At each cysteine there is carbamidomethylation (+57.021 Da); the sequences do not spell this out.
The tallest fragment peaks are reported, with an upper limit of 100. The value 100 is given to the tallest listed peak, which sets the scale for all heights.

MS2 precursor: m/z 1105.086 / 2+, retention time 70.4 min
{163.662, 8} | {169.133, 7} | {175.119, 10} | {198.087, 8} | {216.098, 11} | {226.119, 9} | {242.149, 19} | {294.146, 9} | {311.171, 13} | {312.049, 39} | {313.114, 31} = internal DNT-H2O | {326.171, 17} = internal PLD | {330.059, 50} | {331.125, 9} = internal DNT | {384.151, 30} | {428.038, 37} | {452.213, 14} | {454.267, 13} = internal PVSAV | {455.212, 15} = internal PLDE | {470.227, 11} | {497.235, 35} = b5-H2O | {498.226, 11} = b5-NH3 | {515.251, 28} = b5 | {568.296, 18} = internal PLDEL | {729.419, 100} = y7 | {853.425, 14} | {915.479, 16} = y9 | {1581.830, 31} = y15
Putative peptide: IADNTLPLDELVADPVSAVEK, low, 60%

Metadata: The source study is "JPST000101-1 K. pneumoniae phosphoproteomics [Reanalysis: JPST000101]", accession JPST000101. The biological source of the sample is Klebsiella pneumoniae. Sample conditions: extract: phosphopeptide enrichment. Protein cleavage by trypsin. Instrument | TripleTOF 5600.